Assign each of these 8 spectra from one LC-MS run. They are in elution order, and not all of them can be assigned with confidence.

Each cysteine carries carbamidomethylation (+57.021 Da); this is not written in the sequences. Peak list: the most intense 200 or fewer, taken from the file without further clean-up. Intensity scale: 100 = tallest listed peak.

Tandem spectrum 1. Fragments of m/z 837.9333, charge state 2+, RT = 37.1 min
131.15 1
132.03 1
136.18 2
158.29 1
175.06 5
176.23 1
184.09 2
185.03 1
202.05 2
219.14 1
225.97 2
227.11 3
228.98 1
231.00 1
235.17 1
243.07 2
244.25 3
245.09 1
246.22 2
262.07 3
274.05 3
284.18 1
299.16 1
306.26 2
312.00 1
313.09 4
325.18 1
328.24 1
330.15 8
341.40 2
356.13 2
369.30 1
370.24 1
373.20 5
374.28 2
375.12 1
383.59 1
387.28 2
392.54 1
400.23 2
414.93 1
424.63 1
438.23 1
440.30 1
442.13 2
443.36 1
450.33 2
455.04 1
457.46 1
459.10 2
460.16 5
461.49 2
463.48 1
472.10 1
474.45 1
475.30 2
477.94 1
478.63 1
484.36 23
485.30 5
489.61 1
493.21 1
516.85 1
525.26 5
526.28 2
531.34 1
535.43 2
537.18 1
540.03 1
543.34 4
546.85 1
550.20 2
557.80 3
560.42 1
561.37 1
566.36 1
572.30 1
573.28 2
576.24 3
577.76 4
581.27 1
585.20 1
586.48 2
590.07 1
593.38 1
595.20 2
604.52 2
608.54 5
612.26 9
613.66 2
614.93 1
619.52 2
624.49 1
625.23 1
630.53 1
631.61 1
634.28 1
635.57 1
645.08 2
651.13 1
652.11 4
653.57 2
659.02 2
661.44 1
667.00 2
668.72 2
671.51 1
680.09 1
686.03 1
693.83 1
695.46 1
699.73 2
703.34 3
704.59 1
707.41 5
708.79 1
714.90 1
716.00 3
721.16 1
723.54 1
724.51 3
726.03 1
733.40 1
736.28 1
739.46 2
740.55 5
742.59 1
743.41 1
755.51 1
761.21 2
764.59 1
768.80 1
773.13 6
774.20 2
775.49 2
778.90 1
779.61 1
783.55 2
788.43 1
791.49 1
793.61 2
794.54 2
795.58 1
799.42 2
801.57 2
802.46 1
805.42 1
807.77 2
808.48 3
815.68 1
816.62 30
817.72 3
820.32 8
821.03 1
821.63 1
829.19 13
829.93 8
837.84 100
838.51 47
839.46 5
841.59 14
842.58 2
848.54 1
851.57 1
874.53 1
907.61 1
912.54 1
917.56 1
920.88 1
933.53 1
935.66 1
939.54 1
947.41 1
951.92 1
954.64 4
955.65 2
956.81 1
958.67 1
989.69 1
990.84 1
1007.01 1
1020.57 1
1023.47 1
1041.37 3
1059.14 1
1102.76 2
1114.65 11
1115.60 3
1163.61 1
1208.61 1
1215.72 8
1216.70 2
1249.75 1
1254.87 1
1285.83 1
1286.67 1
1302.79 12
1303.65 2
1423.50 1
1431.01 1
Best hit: (+43.01)-SNQSTCITQKPLVR
Estimated probability: 0.85
Modified residues: carbamylation on the N-terminus | Cleavages seen: 11 of 13 | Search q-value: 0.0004 | Taxon: Methylorubrum extorquens
Marked peaks: 131.15 = b(1), 175.06 = y(1), 227.11 = b(2)-H2O, 356.13 = b(3)-NH3, 369.30 = y(3)-H2O, 370.24 = y(3)-NH3, 373.20 = b(3), 374.28 = b(3) isotope, 387.28 = y(3), 460.16 = b(4), 484.36 = y(4), 485.30 = y(4) isotope, 543.34 = b(5)-H2O, 557.80 = y(9)²⁺, 608.54 = y(10)²⁺, 652.11 = y(11)²⁺, 703.34 = b(6)-H2O, 716.00 = y(12)²⁺, 740.55 = y(6), 773.13 = y(13)²⁺, 829.19 = precursor-H2O²⁺, 841.59 = y(7), 842.58 = y(7) isotope, 954.64 = y(8), 955.65 = y(8) isotope, 1114.65 = y(9), 1115.60 = y(9) isotope, 1215.72 = y(10), 1216.70 = y(10) isotope, 1302.79 = y(11), 1303.65 = y(11) isotope

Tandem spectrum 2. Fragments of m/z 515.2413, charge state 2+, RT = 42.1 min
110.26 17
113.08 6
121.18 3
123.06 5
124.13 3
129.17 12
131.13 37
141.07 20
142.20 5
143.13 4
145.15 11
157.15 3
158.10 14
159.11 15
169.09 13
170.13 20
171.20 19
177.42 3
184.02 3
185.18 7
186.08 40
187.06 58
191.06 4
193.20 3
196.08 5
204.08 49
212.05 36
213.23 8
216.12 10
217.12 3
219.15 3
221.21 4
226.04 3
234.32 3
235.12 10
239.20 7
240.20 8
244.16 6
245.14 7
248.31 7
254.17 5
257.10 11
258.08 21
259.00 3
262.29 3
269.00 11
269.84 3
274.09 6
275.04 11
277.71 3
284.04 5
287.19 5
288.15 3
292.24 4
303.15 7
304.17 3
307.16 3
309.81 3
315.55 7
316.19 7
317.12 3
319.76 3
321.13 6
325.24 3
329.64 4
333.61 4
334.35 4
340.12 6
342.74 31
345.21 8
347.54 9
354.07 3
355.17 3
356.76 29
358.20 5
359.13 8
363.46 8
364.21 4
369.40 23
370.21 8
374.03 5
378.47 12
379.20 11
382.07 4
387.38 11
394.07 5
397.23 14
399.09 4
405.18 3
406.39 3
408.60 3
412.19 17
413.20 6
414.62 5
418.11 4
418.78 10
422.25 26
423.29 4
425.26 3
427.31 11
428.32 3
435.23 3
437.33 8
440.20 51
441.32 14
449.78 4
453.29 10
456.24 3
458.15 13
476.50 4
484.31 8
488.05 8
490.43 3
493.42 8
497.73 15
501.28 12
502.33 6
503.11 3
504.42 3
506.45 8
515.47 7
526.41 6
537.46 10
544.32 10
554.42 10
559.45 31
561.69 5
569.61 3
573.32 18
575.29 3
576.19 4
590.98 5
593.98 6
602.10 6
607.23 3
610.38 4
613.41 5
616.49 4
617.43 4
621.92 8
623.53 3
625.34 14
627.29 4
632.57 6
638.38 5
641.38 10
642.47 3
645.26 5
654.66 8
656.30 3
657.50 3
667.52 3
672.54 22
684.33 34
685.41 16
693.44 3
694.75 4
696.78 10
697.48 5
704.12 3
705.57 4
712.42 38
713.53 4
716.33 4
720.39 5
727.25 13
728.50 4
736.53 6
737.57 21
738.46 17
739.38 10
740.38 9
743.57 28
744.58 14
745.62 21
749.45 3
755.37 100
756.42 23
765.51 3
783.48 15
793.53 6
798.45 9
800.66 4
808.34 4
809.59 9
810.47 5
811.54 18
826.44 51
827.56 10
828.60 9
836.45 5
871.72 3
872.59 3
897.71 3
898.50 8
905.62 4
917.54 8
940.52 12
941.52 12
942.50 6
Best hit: (+43.01)-SATHPFAANA
Estimated probability: 0.25
Marked peaks: 131.13 = b(1), 186.08 = y(2)-H2O, 187.06 = y(2)-NH3, 204.08 = y(2), 257.10 = y(3)-H2O, 258.08 = y(3)-NH3, 275.04 = y(3) or a(3), 303.15 = b(3), 342.74 = b(6)²⁺, 412.19 = a(4), 422.25 = b(4)-H2O, 423.29 = b(4)-H2O isotope, 440.20 = b(4), 441.32 = b(4) isotope, 506.45 = precursor-H2O²⁺, 573.32 = y(6)-NH3, 684.33 = b(6), 685.41 = b(6) isotope, 755.37 = b(7), 756.42 = b(7) isotope, 808.34 = b(8)-H2O, 826.44 = b(8), 827.56 = b(8) isotope, 940.52 = b(9)

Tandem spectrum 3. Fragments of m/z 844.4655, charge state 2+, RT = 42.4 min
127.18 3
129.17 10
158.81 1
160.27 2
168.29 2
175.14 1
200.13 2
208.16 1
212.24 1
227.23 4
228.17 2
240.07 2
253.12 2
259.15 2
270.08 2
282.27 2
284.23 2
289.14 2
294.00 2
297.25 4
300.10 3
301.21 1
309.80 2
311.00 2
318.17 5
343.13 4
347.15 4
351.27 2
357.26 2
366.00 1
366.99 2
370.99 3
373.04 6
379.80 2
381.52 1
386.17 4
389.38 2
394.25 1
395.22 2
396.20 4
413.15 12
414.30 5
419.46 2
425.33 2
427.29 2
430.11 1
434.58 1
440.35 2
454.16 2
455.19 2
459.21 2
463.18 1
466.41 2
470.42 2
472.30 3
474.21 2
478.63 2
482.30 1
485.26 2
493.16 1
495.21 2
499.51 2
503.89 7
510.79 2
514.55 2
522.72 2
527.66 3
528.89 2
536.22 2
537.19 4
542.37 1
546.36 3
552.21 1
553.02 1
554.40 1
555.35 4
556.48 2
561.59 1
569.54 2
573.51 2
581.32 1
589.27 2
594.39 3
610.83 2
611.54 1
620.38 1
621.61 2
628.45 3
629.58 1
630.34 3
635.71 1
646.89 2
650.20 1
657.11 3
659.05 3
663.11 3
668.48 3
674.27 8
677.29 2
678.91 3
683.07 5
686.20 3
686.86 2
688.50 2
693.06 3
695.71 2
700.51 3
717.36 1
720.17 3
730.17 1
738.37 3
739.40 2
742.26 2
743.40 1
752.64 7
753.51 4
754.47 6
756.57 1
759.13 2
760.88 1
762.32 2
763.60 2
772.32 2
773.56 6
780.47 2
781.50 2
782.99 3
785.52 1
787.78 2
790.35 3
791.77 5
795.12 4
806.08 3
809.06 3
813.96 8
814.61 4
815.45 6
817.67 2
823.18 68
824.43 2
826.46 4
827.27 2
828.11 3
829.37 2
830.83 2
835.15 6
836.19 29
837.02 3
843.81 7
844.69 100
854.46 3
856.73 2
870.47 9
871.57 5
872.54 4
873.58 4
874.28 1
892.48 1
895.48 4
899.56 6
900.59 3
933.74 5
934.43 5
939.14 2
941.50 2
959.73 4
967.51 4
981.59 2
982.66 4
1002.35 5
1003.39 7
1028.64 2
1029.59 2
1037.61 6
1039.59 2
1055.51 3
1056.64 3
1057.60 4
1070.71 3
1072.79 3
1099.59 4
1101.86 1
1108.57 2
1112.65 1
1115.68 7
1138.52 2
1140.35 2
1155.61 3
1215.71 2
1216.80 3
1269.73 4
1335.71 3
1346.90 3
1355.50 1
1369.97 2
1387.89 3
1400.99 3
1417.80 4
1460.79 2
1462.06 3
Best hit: KVDETLEGGAVGLTK(+43.01)K
Estimated probability: 0.80
Runners-up: KVDETLEGGAVGLTKK(+43.01) (0.10)
The peaks do not settle the modification site.
Taxon: Methylorubrum extorquens
Marked peaks for the first candidate: 129.17 = y(1)-H2O, 318.17 = y(2), 343.13 = b(3), 472.30 = b(4), 555.35 = b(5)-H2O, 556.48 = b(5)-H2O isotope, 688.50 = y(6), 815.45 = b(7), 835.15 = precursor-H2O²⁺, 854.46 = b(8)-H2O, 1099.59 = b(11), 1115.68 = y(11), 1216.80 = y(12), 1269.73 = b(13), 1460.79 = y(14)

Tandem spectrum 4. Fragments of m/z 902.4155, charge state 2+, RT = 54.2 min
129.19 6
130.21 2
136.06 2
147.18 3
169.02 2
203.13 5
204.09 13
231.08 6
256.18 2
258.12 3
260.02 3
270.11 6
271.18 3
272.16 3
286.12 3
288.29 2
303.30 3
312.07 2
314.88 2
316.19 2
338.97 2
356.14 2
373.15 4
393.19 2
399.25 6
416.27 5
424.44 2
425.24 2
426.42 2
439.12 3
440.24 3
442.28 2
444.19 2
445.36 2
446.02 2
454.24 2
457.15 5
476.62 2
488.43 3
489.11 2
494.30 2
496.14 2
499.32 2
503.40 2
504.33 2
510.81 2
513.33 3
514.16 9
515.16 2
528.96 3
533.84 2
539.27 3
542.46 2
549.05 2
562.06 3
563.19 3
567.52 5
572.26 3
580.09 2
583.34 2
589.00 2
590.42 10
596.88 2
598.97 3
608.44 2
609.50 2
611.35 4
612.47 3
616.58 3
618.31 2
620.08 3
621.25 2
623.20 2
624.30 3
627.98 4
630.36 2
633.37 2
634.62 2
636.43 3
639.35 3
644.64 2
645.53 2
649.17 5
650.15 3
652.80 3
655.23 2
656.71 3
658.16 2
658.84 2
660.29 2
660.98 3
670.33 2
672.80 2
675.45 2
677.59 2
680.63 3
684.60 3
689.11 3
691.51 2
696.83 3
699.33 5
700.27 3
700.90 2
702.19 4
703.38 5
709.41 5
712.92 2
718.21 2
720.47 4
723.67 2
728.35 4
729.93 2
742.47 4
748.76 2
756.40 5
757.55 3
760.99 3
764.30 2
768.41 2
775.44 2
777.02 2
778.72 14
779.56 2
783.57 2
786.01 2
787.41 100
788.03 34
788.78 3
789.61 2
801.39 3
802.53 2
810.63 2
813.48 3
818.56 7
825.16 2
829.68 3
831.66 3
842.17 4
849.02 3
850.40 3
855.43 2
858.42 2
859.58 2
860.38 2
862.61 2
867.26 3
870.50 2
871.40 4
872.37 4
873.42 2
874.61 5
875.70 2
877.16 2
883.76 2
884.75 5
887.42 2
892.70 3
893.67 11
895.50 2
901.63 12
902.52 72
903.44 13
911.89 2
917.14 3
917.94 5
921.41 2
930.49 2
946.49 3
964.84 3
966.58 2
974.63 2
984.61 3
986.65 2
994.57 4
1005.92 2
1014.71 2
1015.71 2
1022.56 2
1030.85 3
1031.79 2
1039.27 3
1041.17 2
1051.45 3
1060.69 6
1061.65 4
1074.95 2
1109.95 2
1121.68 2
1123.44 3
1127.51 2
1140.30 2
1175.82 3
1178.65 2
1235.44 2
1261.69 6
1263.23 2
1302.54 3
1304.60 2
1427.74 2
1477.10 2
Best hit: TEPGDEN(+0.98)NQDISSLVGK
Estimated probability: 0.70
Runners-up: TEPGDENN(+0.98)QDISSLVGK (0.25)
The peaks do not settle the modification site.
Taxon: Methylorubrum extorquens
Marked peaks for the first candidate: 147.18 = y(1), 203.13 = a(2), 204.09 = y(2), 231.08 = b(2), 286.12 = y(3)-NH3, 399.25 = y(4)-NH3, 416.27 = y(4), 503.40 = y(5), 590.42 = y(6), 703.38 = y(7), 778.72 = y(15)-H2O²⁺ or y(15)-NH3²⁺, 787.41 = y(15)²⁺, 801.39 = y(8)-NH3, 893.67 = precursor-H2O²⁺, 946.49 = y(9)

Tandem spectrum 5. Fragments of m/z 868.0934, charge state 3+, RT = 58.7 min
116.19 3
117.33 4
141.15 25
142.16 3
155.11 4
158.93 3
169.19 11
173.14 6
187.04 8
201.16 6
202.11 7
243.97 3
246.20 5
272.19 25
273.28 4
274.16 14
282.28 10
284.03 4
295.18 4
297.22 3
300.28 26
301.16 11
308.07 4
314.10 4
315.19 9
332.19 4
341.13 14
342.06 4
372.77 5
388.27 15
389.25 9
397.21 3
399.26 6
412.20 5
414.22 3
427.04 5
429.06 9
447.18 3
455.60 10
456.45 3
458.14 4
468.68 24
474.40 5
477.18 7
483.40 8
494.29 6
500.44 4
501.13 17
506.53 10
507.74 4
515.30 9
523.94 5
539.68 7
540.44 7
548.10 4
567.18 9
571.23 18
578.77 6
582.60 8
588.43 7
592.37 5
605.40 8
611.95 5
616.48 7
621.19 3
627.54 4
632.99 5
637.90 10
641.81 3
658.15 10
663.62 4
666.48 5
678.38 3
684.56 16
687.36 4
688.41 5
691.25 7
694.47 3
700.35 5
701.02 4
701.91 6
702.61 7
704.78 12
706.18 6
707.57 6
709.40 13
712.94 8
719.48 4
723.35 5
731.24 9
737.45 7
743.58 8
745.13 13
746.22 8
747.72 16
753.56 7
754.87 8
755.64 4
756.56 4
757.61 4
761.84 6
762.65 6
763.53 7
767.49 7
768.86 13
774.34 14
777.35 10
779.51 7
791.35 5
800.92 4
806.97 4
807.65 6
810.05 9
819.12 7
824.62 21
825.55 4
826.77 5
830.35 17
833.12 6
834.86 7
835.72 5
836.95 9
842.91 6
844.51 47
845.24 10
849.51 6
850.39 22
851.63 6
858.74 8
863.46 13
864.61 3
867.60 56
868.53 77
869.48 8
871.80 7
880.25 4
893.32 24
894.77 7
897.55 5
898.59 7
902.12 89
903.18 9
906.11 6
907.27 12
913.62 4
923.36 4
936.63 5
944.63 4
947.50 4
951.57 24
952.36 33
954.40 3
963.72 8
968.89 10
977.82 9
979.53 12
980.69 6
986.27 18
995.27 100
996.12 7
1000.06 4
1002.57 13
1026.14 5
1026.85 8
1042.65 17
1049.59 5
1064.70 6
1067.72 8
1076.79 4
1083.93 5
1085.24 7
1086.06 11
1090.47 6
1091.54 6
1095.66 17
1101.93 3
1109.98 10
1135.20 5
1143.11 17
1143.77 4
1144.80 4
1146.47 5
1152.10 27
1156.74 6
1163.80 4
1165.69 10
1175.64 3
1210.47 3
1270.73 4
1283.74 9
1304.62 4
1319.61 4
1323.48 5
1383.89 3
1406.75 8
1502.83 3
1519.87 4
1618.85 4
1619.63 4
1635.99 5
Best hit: IWNSLSVN(+0.98)GHSDQVQHDLPAEVR
Estimated probability: 0.95
Modified residues: deamidation on N8 | Cleavages seen: 15 of 22 | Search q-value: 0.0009 | Taxon: Methylorubrum extorquens
Marked peaks: 272.19 = a(2), 274.16 = y(2), 300.28 = b(2), 414.22 = b(3), 474.40 = y(4), 501.13 = b(4), 571.23 = y(5), 582.60 = y(10)²⁺, 684.56 = y(6), 747.72 = y(13)²⁺, 777.35 = b(21)³⁺, 844.51 = y(15)²⁺, 902.12 = y(16)²⁺, 936.63 = y(8), 995.27 = y(18)²⁺, 1042.65 = y(19)-H2O²⁺, 1064.70 = y(9), 1152.10 = y(21)²⁺, 1406.75 = y(12)

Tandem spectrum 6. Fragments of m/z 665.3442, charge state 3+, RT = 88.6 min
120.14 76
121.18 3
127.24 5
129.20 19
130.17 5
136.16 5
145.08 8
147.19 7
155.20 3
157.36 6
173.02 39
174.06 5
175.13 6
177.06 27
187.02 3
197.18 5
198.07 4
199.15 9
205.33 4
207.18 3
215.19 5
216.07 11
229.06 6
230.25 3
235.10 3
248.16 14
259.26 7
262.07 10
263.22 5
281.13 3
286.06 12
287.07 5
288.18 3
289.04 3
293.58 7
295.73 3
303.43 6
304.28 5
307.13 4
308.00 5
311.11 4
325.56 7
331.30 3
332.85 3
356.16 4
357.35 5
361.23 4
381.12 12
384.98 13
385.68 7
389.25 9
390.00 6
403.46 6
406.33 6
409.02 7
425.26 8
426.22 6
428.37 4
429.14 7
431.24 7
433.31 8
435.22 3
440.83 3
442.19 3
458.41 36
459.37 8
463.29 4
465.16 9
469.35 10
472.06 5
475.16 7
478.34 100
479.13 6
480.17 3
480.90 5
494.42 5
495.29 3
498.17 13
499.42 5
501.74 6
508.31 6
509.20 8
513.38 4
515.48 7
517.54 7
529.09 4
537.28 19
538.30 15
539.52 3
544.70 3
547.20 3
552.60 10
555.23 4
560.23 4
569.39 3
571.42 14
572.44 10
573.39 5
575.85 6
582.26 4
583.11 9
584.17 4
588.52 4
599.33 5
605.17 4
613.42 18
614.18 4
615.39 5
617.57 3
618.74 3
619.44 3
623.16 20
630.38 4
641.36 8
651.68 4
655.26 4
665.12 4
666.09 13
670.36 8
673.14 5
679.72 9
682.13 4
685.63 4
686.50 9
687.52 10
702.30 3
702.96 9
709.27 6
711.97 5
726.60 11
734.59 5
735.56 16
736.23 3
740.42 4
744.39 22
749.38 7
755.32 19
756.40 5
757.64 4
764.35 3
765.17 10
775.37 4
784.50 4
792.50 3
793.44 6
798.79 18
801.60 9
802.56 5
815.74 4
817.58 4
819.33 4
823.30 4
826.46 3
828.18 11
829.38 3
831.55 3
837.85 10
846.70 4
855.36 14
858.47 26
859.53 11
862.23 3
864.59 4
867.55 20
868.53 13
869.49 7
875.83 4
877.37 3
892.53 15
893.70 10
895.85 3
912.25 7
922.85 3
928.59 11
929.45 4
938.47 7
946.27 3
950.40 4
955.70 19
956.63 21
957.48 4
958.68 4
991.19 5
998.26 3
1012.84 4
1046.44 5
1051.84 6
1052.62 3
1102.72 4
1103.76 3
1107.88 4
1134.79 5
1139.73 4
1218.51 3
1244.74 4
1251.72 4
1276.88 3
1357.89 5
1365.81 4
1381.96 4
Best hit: (+43.01)-ELLSKYDFPGDDIPITK
Estimated probability: 0.90
Modified residues: carbamylation on the N-terminus | Cleavages seen: 15 of 16 | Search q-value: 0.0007 | Taxon: Methylorubrum extorquens
Marked peaks: 120.14 = Imm-F, 129.20 = y(1)-H2O, 136.16 = Imm-Y, 145.08 = a(1), 147.19 = y(1), 173.02 = b(1), 248.16 = y(2), 286.06 = b(2), 361.23 = y(3), 389.25 = b(6)²⁺, 458.41 = y(4), 459.37 = y(4) isotope, 478.34 = y(9)²⁺, 571.42 = y(5), 686.50 = y(6), 755.32 = y(13)²⁺, 798.79 = y(14)²⁺, 801.60 = y(7), 802.56 = y(7) isotope, 855.36 = y(15)²⁺, 858.47 = y(8), 859.53 = y(8) isotope, 892.53 = b(7), 893.70 = b(7) isotope, 955.70 = y(9)

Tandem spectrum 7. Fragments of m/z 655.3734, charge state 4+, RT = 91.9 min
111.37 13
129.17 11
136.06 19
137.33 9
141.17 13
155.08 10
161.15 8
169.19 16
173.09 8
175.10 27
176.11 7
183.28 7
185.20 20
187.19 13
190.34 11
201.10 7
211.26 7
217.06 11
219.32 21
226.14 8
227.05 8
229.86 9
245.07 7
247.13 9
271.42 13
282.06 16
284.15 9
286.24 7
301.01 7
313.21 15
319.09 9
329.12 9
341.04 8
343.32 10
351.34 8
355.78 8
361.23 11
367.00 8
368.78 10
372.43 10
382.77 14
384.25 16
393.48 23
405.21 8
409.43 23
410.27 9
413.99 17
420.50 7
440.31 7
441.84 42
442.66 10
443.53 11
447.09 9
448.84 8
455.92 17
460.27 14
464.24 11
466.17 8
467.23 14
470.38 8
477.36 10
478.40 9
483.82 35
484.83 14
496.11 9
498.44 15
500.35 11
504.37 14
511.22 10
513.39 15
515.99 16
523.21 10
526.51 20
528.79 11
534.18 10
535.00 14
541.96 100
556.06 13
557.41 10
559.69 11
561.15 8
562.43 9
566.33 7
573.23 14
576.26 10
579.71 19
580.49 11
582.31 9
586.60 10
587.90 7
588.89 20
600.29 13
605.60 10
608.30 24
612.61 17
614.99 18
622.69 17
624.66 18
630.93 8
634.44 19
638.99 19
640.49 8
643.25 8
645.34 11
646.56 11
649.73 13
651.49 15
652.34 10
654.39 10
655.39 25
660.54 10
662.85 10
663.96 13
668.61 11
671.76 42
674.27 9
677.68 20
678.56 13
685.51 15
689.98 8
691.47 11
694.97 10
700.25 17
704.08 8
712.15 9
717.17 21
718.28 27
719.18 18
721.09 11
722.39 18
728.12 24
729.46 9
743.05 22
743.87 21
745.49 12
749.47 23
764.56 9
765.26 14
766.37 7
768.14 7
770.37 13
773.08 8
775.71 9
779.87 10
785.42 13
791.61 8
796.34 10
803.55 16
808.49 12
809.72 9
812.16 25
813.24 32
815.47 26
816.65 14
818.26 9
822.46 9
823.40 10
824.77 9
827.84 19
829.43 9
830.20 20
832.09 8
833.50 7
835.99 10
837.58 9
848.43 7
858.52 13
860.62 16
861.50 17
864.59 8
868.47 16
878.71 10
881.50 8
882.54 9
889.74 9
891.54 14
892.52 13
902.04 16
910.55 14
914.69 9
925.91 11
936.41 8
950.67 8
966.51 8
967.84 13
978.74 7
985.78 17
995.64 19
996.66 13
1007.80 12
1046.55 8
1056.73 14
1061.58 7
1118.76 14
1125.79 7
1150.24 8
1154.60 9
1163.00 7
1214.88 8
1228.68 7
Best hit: M(+15.99)VGPDRIPIPALLATAAVHNYLIR with an M+1 precursor
Estimated probability: 0.98
Modified residues: oxidation on M1 | Cleavages seen: 10 of 23 | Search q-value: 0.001
Marked peaks: 136.06 = Imm-Y, 175.10 = y(1), 247.13 = b(2), 286.24 = b(3)-H2O, 441.84 = b(8)²⁺, 541.96 = y(15)³⁺, 638.99 = b(12)²⁺, 671.76 = y(12)²⁺, 728.12 = y(13)²⁺, 785.42 = b(7), 812.16 = y(15)²⁺, 815.47 = y(6), 816.65 = y(6) isotope, 868.47 = y(16)²⁺, 882.54 = b(8), 902.04 = b(18)²⁺, 995.64 = b(9), 996.66 = b(9) isotope, 1056.73 = y(9), 1228.68 = y(11)

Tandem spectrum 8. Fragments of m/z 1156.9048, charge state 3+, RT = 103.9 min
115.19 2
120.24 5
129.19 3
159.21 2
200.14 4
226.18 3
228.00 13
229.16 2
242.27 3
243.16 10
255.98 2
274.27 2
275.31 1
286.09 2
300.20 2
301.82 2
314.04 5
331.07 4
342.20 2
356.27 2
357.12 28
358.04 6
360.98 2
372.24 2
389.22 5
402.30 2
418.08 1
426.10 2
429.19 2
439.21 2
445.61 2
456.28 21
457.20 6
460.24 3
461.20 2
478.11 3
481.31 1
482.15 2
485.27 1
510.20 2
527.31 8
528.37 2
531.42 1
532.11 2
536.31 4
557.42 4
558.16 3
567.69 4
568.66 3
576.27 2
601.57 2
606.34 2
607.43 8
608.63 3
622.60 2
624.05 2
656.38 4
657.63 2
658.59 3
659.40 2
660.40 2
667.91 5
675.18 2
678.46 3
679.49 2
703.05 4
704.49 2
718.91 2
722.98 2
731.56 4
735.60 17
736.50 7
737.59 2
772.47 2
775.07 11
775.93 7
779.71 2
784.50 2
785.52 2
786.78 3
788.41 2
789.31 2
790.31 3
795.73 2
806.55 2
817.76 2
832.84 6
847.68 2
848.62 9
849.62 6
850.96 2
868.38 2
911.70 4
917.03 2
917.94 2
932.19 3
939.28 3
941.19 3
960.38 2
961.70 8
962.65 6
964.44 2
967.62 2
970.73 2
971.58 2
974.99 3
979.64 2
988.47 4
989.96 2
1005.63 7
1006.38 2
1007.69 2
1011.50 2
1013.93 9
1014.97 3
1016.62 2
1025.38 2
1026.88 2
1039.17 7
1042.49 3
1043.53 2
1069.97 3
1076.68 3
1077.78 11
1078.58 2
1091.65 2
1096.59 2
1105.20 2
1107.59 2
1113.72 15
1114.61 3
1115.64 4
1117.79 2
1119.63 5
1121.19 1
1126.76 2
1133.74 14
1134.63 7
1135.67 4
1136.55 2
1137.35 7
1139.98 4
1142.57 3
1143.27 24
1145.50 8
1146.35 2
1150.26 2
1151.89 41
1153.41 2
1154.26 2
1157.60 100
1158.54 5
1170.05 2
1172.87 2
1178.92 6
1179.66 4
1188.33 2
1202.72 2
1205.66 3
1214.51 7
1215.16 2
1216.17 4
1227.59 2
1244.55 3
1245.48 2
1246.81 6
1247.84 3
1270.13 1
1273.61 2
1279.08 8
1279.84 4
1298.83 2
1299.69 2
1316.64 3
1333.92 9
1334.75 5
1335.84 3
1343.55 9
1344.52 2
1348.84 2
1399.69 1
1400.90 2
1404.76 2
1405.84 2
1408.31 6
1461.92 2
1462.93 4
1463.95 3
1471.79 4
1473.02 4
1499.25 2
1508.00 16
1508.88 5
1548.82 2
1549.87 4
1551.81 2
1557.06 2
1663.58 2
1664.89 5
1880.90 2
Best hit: (+43.01)-ALEVAEEKEAMAQFGSADSGASLGDILGAAFNKK
Estimated probability: 0.90
Modified residues: carbamylation on the N-terminus | Cleavages seen: 29 of 33 | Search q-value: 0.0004 | Taxon: Methylorubrum extorquens
Marked peaks: 115.19 = b(1), 120.24 = Imm-F, 200.14 = a(2), 228.00 = b(2), 357.12 = b(3), 358.04 = b(3) isotope, 389.22 = y(3), 456.28 = b(4), 457.20 = b(4) isotope, 527.31 = b(5), 528.37 = b(5) isotope, 536.31 = y(4), 557.42 = b(10)²⁺, 567.69 = y(11)²⁺, 607.43 = y(5), 656.38 = b(6), 678.46 = y(6), 703.05 = y(14)²⁺, 731.56 = y(15)²⁺, 735.60 = y(7), 736.50 = y(7) isotope, 775.07 = y(16)²⁺, 785.52 = b(7), 832.84 = y(17)²⁺, 848.62 = y(8), 849.62 = y(8) isotope, 911.70 = y(19)²⁺, 961.70 = y(9), 962.65 = y(9) isotope, 1013.93 = y(21)²⁺, 1042.49 = b(9), 1043.53 = b(9) isotope, 1076.68 = y(10), 1077.78 = y(22)²⁺, 1115.64 = y(11)-H2O, 1133.74 = y(11), 1134.63 = y(11) isotope, 1178.92 = y(24)²⁺, 1214.51 = y(25)²⁺, 1244.55 = b(11), 1245.48 = b(11) isotope, 1246.81 = y(12), 1247.84 = y(12) isotope, 1279.08 = y(26)²⁺, 1333.92 = y(13), 1334.75 = y(13) isotope, 1404.76 = y(14), 1405.84 = y(14) isotope, 1461.92 = y(15), 1462.93 = y(29)-H2O²⁺, 1471.79 = y(29)²⁺

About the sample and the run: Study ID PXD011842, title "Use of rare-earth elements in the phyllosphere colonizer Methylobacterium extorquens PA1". The sample originates from Methylorubrum extorquens PA1. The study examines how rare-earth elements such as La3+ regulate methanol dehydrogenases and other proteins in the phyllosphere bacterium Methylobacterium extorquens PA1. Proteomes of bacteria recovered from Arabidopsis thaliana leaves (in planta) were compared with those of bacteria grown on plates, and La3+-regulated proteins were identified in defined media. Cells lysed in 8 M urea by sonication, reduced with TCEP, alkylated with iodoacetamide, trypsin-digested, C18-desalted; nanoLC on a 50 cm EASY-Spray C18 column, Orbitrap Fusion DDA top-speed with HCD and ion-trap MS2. Cleavage enzyme: trypsin. Which instrument and fragmentation? Orbitrap Fusion and HCD. Fragment m/z values are accurate only to about 0.5.